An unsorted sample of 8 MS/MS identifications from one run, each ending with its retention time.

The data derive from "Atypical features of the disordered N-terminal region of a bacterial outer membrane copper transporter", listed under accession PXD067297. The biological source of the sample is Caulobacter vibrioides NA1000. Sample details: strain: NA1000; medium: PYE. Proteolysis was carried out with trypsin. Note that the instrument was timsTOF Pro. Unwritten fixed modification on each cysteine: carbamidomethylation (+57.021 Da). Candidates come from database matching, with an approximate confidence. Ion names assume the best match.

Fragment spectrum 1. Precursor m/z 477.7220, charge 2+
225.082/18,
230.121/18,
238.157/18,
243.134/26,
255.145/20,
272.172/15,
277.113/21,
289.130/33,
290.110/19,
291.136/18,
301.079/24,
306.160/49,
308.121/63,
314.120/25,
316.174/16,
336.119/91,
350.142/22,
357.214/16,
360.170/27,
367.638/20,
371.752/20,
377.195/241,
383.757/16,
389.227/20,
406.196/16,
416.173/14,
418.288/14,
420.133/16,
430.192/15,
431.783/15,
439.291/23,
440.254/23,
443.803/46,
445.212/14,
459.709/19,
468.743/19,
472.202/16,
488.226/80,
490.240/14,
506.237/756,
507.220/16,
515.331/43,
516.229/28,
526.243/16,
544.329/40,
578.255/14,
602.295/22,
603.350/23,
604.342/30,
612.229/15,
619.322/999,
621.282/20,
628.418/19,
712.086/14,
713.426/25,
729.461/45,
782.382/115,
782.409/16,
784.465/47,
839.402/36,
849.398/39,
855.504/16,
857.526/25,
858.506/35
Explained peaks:
243.134: int. LE
289.130: y2-NH3
306.160: y2
308.121: a3
336.119: b3
360.170: y3-NH3
377.195: y3
406.196: int. YLE
445.212: int. LEAM
488.226: y4-H2O
506.237: y4
602.295: y5-NH3
619.322: y5
782.382: y6
839.402: y7
Interpretation: DGYLEAMR
Probability correct: 99%
Retention time: 27.5 min

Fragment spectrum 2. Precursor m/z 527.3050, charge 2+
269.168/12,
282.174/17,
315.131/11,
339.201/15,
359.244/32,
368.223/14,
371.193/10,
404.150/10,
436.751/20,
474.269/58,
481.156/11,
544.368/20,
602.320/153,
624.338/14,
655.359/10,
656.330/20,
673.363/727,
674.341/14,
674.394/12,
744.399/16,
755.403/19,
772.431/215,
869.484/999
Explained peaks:
315.131: int. AQD
359.244: y3
474.269: y4
602.320: y5
624.338: int. PVAQDI
655.359: y6-H2O
656.330: y6-NH3
673.363: y6
755.403: y7-NH3
772.431: y7
869.484: y8
Interpretation: AIPVAQDIAR
Probability correct: 99%
Retention time: 28.6 min

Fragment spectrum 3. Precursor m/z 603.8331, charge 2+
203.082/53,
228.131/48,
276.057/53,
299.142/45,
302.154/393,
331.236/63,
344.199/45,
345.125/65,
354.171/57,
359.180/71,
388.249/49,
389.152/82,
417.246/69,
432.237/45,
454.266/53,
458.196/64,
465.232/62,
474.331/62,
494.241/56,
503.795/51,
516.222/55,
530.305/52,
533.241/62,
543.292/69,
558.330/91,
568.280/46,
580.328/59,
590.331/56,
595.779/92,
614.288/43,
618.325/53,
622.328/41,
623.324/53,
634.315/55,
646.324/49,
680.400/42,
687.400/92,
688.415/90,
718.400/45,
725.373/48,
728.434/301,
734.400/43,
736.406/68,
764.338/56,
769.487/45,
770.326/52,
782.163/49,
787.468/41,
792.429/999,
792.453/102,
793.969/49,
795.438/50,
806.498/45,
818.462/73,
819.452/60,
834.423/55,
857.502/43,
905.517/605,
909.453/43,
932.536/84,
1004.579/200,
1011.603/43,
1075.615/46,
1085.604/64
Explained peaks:
203.082: b2
302.154: b3
622.328: y5
728.434: y7-CH4SO
792.429: y7
905.517: y8
1004.579: y9
1075.615: y10
Interpretation: MAVLGLM[Oxidation]NTLK
Probability correct: 99%
Retention time: 39.1 min

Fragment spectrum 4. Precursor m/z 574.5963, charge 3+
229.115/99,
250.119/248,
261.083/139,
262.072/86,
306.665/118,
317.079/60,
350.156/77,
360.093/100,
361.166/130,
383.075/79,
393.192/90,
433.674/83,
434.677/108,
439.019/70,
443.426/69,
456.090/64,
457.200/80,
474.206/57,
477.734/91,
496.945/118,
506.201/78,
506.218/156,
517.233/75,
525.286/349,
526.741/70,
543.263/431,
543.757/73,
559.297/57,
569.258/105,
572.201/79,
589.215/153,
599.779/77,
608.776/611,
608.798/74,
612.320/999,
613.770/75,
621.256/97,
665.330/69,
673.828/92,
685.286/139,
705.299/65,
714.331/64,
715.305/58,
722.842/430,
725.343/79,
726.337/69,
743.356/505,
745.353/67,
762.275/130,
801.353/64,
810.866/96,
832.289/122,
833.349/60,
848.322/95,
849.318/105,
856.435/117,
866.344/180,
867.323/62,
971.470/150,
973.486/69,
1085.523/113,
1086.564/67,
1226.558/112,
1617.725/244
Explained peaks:
250.119: a2
261.083: b2-NH3
306.665: y6^2+
477.734: y9-NH3^2+
506.218: b4
525.286: y5
543.263: y10^2+
599.779: y11-H2O^2+
608.776: y11^2+
612.320: y6
665.330: y12^2+
714.331: y13-NH3^2+
722.842: y13^2+
725.343: y7-H2O
726.337: y7-NH3
743.356: y7
848.322: b7-H2O
849.318: b7-NH3
856.435: y8
866.344: b7
971.470: y9
1085.523: y10
Interpretation: NYDIMNDLMSGGVHR
Probability correct: 99%
Retention time: 41.7 min

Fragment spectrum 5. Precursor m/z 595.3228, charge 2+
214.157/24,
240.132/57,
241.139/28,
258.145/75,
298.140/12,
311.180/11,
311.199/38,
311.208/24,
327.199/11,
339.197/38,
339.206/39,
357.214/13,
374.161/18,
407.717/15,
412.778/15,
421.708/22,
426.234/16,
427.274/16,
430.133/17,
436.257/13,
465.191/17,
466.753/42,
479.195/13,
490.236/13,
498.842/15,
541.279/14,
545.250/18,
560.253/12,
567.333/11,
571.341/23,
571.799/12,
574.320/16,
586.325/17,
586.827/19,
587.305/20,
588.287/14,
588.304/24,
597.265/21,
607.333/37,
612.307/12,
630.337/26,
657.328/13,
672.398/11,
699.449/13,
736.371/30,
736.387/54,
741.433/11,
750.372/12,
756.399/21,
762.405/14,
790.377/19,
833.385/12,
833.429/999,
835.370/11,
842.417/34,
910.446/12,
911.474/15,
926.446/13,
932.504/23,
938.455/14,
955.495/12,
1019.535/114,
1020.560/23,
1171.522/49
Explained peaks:
240.132: b3-H2O
258.145: b3
339.206: b4-H2O
357.214: b4
436.257: b5-H2O
466.753: y7^2+
560.253: int. PEFW
586.325: prec-H2O^2+
586.827: prec-H2O^2+ isotope
607.333: y4
736.371: y5
833.429: y6
932.504: y7
1019.535: y8
Interpretation: GLSVPEFWVR
Probability correct: 99%
Retention time: 48.4 min

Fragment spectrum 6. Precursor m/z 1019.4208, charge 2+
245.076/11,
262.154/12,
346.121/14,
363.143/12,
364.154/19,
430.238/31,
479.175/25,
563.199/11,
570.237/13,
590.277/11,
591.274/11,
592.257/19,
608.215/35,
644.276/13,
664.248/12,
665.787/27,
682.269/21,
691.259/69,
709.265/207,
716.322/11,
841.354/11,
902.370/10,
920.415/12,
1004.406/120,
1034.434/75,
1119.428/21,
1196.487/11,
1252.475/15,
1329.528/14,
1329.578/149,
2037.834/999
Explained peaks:
262.154: y2
364.154: b3
430.238: y4
479.175: b4
590.277: y5
608.215: b5
691.259: b6-H2O
709.265: b6
902.370: y16^2+
1004.406: y9
1034.434: b9
1119.428: y10
1329.578: y12
2037.834: prec
Interpretation: YAEDETPLDPDSDCPASR
Probability correct: 99%
Retention time: 26.3 min

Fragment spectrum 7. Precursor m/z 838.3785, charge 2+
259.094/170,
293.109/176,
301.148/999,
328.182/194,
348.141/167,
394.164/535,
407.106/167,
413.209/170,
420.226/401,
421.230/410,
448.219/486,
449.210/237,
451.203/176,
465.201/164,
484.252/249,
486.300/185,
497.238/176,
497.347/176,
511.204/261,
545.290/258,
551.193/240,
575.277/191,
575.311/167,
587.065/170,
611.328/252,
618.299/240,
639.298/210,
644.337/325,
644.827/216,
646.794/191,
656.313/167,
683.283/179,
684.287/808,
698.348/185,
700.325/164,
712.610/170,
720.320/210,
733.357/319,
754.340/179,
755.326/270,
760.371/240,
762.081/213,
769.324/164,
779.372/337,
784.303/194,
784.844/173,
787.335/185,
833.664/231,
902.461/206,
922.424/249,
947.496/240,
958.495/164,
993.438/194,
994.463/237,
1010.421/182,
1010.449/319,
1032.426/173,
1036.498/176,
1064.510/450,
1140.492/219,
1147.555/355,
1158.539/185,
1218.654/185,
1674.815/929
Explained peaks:
301.148: b3
348.141: y3
394.164: int. TYE
420.226: a4
448.219: b4
465.201: int. ATYE
511.204: y4
644.337: b6
683.283: y6
754.340: y7
922.424: b8
1032.426: y9
1064.510: b10
1147.555: b11-H2O
Interpretation: SVNFPVDYAATYEEA
Probability correct: 99%
Retention time: 44.7 min

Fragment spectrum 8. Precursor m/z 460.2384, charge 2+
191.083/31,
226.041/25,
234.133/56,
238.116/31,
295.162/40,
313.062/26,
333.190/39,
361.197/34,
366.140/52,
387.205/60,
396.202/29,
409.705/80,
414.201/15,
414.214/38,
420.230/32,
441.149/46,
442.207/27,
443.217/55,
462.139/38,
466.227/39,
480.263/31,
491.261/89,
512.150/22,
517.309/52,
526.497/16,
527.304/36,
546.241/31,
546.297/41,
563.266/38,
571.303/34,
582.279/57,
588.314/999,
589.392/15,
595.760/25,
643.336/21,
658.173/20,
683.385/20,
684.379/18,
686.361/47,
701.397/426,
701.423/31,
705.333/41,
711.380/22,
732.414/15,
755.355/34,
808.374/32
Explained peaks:
191.083: a2
333.190: y2
442.207: int. PASW
491.261: y4
588.314: y5
683.385: y6-H2O
684.379: y6-NH3
701.397: y6
755.355: b7-H2O
Interpretation: SMLPASWK
Probability correct: 99%
Retention time: 32.8 min